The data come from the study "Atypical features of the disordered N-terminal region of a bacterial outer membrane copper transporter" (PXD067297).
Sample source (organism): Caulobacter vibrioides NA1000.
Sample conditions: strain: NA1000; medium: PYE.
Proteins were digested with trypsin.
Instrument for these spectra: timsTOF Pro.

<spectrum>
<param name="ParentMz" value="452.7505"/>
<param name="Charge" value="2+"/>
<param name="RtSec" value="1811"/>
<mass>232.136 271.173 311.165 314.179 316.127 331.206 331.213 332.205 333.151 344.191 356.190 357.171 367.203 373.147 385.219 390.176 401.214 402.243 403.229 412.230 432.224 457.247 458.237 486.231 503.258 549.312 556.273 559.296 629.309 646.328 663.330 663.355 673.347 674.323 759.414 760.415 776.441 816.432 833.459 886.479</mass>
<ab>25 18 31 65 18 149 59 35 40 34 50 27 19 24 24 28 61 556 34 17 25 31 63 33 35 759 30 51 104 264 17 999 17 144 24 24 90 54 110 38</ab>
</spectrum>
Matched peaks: 232.14 (y2); 314.18 (y3-NH3); 331.21 (y3); 356.19 (b4); 385.22 (y4-NH3); 402.24 (y4); 432.22 (int(GLNF)); 486.23 (b5-NH3); 503.26 (b5); 549.31 (y5); 646.33 (y6-NH3); 663.36 (y6); 759.41 (y7-NH3); 776.44 (y7); 816.43 (y8-NH3); 833.46 (y8)
Proposed peptide: AGLNFAVGR
Match probability: 0.99
Formula: C40H65N13O11
Theoretical neutral mass: 903.4926 Da
Precursor error: -6.9 ppm
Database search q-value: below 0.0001
Protein: aminomethyltransferase (gcvT, A0A0H3CD57)